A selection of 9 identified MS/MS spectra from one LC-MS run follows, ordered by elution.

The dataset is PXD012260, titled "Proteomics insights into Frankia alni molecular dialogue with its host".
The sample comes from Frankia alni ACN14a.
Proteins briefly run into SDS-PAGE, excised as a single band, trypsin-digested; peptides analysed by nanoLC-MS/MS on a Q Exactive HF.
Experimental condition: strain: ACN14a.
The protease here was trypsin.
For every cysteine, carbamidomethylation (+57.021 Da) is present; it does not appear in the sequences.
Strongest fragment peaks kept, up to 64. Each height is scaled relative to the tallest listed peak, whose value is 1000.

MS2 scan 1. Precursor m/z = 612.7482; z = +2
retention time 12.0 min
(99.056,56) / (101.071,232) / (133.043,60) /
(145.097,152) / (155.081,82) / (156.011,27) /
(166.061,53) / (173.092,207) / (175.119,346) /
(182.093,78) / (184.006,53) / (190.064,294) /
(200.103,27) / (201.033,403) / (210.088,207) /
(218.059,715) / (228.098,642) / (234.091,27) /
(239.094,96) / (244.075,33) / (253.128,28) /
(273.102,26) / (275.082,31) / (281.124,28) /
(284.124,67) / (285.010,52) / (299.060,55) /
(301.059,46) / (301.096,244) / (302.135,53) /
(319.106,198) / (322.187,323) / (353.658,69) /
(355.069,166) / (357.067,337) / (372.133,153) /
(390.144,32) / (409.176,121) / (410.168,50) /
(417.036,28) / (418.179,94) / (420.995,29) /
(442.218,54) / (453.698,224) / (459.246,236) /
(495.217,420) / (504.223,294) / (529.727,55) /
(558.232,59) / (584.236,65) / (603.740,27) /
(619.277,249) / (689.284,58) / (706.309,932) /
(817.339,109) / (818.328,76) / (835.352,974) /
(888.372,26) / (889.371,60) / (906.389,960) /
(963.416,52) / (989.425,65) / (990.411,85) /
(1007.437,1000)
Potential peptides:
- GCTAESCHFR, 0.99
PTMs: only the fixed ones
Order taken from the database: none
Matched peaks:
y8+	1007.437
y6+	835.352
y7+	906.389
y5+	706.309
b2+	218.059
y8-H2O++	495.217
y1+	175.119
y2+	322.187
a2+	190.064
y8++	504.223
y4+	619.277
b3-H2O+	301.096
y3+	459.246
y7++	453.698
internal TA	173.092
b3+	319.106
b4-H2O+	372.133
internal TA-CO	145.097
y6-H2O++	409.176
y6-H2O+	817.339
y6++	418.179
y8-NH3+	990.411
internal TA-H2O	155.081
y6-NH3+	818.328
y5++	353.658
internal TAE-H2O	284.124
y8-H2O+	989.425
y9++	584.236
imm. C(cam)	133.043
y5-NH3+	689.284
y3-NH3+	442.218
internal TAE	302.135
b4+	390.144
prec-H2O++	603.740
y7-H2O+	888.372

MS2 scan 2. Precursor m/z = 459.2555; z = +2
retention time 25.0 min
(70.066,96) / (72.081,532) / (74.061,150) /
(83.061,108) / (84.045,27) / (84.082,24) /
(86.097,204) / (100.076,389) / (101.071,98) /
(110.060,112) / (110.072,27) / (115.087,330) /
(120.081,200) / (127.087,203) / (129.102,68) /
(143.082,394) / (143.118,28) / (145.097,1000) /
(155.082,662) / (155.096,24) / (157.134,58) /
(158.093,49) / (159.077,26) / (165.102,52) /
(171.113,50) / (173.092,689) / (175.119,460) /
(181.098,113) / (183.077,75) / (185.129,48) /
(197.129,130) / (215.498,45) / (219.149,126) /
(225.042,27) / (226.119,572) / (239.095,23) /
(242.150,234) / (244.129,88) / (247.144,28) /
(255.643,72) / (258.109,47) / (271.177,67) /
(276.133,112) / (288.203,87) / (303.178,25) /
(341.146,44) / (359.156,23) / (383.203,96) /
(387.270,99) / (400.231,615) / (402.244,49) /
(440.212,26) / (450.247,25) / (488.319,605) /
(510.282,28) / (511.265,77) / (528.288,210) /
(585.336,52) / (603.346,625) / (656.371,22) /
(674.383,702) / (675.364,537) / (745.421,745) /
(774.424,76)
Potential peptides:
- ATAADTVLR, 0.99
PTMs: none
Order taken from the database: A1-T2
Matched peaks:
a2+	145.097
y7+	745.421
y6+	674.383
b2+	173.092
b2-H2O+	155.082
y5+	603.346
y4+	488.319
b3-H2O+	226.119
imm. V	72.081
y1+	175.119
imm. L/I	86.097
imm. T	74.061
y3+	387.270
b3+	244.129
y2+	288.203
y2-NH3+	271.177
y5-H2O+	585.336
y1-NH3+	158.093
internal AAD	258.109
prec-H2O++	450.247
internal TAAD	359.156
y6-H2O+	656.371
Probably co-isolated: AAVFQPGAR, charge 2, m/z 458.75; its peaks: b2+ 143.082, b3+ 242.150, y3+ 303.178, y4+ 400.231, y5+ 528.288, y7+ 774.424

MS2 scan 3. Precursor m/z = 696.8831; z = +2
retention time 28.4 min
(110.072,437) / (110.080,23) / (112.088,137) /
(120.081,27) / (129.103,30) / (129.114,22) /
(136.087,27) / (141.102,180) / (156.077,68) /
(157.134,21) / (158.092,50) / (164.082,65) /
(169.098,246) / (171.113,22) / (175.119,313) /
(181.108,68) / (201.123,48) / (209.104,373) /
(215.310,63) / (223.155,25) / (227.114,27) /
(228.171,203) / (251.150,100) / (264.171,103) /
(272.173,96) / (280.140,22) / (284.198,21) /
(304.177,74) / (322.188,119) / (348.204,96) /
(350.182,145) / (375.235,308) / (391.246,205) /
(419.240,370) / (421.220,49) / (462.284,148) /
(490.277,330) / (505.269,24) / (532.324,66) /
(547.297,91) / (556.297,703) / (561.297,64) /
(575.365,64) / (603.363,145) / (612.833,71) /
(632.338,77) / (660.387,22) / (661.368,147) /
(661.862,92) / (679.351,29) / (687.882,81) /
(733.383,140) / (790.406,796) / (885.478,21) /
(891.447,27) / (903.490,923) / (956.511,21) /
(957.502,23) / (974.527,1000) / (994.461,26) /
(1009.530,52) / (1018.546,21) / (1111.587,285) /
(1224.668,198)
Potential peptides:
- APLHALGTAADTVR, 0.99
PTMs: none
Order taken from the database: A10-D11, T12-V13
Matched peaks:
y10+	974.527
y8+	790.406
y11++	556.297
imm. H	110.072
internal HA	209.104
b4+	419.240
b5+	490.277
y1+	175.119
y3+	375.235
y11+	1111.587
b2+	169.098
a4+	391.246
y12+	1224.668
a2+	141.102
a5+	462.284
y13++	661.368
b6+	603.363
y7+	733.383
imm. R-NH3	112.088
internal LHA	322.188
b3-H2O+	264.171
internal LH	251.150
internal PLH	348.204
y11-H2O++	547.297
prec-H2O++	687.882
y6+	632.338
y12++	612.833
internal HA-CO	181.108
internal PLHAL	532.324
a6+	575.365
y5+	561.297
y1-NH3+	158.092
internal TV	201.123
internal LH-CO	223.155
y10-NH3+	957.502
b7+	660.387
imm. R	129.114
internal LG	171.113
y10-H2O+	956.511

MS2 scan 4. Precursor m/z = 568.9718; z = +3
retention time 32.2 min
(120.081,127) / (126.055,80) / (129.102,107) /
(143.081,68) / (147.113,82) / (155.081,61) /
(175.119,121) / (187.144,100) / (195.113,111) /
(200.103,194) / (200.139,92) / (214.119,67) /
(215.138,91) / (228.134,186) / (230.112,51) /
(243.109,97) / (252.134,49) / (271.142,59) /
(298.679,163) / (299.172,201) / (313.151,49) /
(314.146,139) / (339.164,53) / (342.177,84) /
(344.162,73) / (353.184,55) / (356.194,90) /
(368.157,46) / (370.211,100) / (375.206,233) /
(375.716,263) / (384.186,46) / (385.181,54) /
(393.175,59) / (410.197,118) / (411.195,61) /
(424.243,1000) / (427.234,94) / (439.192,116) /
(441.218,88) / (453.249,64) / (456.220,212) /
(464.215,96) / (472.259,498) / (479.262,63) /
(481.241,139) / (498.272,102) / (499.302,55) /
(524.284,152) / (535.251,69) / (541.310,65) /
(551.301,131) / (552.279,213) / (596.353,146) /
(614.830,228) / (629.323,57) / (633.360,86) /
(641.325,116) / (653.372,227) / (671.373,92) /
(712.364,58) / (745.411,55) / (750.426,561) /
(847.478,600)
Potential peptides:
- ITGATAGSAQPPGPGGLPR, 0.90
PTMs: none
Order taken from the database: I1-T2, G3-Q10, G15-P18
Matched peaks:
y9++	424.243
y9+	847.478
y8+	750.426
y8++	375.716
y7+	653.372
internal GGL	228.134
y6++	298.679
y6+	596.353
y1+	175.119
b8-H2O+	641.325
a2+	187.144
b2+	215.138
internal PGPGGL	479.262
b9-H2O+	712.364
y5+	499.302
internal TGA	230.112
internal PPG	252.134
internal SAQP	384.186

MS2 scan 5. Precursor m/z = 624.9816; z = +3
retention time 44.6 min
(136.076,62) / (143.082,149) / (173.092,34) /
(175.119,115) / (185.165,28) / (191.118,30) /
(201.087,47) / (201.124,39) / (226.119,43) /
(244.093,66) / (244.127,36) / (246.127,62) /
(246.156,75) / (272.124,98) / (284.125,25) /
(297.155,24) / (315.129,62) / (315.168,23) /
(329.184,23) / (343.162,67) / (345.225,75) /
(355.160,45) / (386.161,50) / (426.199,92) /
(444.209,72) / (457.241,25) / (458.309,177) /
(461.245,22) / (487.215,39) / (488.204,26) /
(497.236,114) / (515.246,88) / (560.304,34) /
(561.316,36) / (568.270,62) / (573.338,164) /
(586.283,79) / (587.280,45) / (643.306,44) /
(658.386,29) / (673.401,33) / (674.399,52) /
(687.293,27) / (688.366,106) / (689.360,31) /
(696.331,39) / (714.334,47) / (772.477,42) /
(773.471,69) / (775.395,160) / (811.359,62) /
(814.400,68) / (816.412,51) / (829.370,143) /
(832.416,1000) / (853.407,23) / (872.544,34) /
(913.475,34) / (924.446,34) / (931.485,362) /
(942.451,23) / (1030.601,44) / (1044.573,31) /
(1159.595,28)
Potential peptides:
- AAEATAAGADIVGSDDLVAR, 0.99
PTMs: none
Order taken from the database: none
Matched peaks:
y8+	832.416
y9+	931.485
y4+	458.309
y5+	573.338
y7+	775.395
b2+	143.082
b10+	829.370
y1+	175.119
b6-H2O+	497.236
y6+	688.366
b3+	272.124
b5-H2O+	426.199
b6+	515.246
b7+	586.283
y2+	246.156
y3+	345.225
b5+	444.209
y8-H2O+	814.400
b4+	343.162
internal GAD	244.093
b10-H2O+	811.359
internal AGAD	315.129
b7-H2O+	568.270
internal AE	201.087
b8+	643.306
b9-H2O+	696.331
a3+	244.127
b11-H2O+	924.446
y9-H2O+	913.475
internal AT	173.092
y10+	1044.573
y11+	1159.595
y9-H2O++	457.241
b11+	942.451
a4+	315.168

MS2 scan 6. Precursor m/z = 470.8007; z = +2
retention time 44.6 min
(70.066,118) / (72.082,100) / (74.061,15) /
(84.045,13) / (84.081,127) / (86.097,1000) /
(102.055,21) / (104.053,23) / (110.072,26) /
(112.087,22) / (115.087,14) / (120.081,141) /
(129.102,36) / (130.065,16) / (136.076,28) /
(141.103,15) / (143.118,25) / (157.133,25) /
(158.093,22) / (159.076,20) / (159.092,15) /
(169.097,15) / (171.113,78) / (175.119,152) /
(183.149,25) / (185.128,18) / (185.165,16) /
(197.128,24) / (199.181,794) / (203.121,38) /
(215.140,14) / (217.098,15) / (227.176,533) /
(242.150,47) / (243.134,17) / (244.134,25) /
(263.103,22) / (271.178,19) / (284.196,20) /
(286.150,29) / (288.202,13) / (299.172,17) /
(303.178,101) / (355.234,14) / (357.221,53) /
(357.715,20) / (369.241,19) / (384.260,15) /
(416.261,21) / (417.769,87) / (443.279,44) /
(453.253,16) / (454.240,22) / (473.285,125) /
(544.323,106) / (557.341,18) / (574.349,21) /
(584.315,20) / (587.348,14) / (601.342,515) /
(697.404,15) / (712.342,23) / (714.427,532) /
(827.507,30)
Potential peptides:
- LLLGAGLGAR, 0.99
PTMs: none
Order taken from the database: G8-A9
Matched peaks:
imm. L/I	86.097
a2+	199.181
b2+	227.176
y8+	714.427
y7+	601.342
y1+	175.119
y5+	473.285
y6+	544.323
y3+	303.178
internal LG	171.113
internal LGA	242.150
y9+	827.507
y3-NH3+	286.150
internal LG-CO	143.118
y1-NH3+	158.093
imm. R-NH3	112.087
y4+	416.261
internal LLG	284.196
y7-NH3+	584.315
y8++	357.715
internal LGAG	299.172
y8-NH3+	697.404
internal LLGA	355.234

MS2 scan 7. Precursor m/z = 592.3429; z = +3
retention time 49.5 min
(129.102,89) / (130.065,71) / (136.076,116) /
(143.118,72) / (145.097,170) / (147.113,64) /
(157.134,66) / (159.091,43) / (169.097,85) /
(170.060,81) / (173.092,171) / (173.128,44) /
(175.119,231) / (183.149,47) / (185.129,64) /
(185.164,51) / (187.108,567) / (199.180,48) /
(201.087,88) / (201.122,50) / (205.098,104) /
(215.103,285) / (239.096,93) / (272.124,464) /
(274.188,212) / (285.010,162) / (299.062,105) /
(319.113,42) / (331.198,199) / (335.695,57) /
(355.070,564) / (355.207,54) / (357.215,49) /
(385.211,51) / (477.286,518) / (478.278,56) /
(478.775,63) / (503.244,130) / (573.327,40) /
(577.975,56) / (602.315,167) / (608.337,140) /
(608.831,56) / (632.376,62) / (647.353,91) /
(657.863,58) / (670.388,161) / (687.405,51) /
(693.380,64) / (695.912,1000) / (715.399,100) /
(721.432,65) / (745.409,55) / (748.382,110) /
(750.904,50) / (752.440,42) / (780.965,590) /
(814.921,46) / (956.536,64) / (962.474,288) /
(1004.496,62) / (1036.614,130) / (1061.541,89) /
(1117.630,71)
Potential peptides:
- DVGLPTRPGVLPAVEVR, 0.99
PTMs: none
Order taken from the database: D1-V2, P5-R7, P8-L11, P12-E15
Matched peaks:
y13++	695.912
y15++	780.965
a2+	187.108
b3+	272.124
b2+	215.103
y1+	175.119
y2+	274.188
y6+	670.388
y10+	1036.614
internal PA	169.097
y6++	335.695
internal PTR	355.207
b4+	385.211
y13-NH3++	687.405
a4+	357.215
Probably co-isolated: FFRPAEVDVLVGDPSK, charge 3, m/z 592.65; its peaks: y1+ 147.113, y3+ 331.198, y5+ 503.244, y6+ 602.315, y7+ 715.399, b6+ 748.382, b8+ 962.474, b9+ 1061.541

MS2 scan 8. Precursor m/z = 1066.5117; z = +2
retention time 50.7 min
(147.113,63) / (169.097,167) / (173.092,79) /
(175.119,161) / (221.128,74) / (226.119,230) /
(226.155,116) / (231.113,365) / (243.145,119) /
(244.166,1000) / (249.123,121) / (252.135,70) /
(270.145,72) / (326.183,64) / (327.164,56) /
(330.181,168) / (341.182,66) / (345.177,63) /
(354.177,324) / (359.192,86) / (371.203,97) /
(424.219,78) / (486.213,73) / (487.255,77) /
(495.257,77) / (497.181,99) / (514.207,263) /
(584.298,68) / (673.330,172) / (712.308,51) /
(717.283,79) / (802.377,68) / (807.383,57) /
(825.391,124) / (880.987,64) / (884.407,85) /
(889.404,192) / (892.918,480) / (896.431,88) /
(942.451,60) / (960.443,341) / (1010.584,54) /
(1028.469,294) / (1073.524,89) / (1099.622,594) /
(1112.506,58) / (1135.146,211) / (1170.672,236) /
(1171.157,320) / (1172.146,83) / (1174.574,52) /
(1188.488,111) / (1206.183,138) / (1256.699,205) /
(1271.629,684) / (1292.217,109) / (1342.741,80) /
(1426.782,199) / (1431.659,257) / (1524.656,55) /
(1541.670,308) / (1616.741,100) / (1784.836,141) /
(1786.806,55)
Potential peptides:
- FTVPAGQCPTIASEWQDPK, 0.99
PTMs: only the fixed ones
Order taken from the database: F1-T2, P4-A5, G6-Q7
Matched peaks:
y2+	244.166
y11+	1271.629
y16++	892.918
b2-H2O+	231.113
y8+	960.443
internal PAGQ	354.177
internal PAGQC	514.207
y12+	1431.659
internal PAG	226.119
y7+	889.404
y5+	673.330
b3-H2O+	330.181
internal PA	169.097
y16+	1784.836
b2+	249.123
y2-H2O+	226.155
y14+	1616.741
y9+	1073.524
y3+	359.192
y16-NH3++	884.407
y4+	487.255
a2+	221.128
y6+	802.377
y3-H2O+	341.182
y1+	147.113
y17++	942.451
y10+	1174.574

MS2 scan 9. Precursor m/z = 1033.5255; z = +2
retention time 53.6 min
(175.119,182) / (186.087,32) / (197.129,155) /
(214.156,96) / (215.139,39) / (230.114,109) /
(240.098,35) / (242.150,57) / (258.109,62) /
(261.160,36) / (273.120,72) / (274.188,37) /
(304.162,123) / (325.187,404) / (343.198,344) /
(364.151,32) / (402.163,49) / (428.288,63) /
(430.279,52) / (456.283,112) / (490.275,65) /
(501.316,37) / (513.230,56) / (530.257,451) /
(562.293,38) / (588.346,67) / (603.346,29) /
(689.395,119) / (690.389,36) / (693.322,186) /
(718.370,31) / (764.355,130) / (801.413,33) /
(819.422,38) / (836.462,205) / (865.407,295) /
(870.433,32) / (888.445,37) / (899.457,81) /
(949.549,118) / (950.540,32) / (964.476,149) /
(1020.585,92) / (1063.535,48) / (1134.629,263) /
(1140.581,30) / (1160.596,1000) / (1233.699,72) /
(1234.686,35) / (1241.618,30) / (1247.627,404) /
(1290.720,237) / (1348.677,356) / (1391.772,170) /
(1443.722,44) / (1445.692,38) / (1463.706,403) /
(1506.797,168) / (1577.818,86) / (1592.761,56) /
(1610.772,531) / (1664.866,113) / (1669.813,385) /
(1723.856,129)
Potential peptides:
- LTQIFDTSPVVTAYPEER, 0.99
PTMs: none
Order taken from the database: L1-T2, P15-E16
Matched peaks:
y10+	1160.596
y14+	1610.772
y4+	530.257
y11+	1247.627
b3-H2O+	325.187
y13+	1463.706
y12+	1348.677
b3+	343.198
y7+	865.407
y5+	693.322
y1+	175.119
b2-H2O+	197.129
y8+	964.476
y6+	764.355
y15+	1723.856
y2+	304.162
b4+	456.283
internal TQ	230.114
internal QI-CO	214.156
a4+	428.288
internal QI	242.150
y4-NH3+	513.230
y14-H2O+	1592.761
y9+	1063.535
b2+	215.139
y13-H2O+	1445.692
b7+	819.422
b8-H2O+	888.445
internal IF	261.160
b7-H2O+	801.413
internal FDT	364.151
b5+	603.346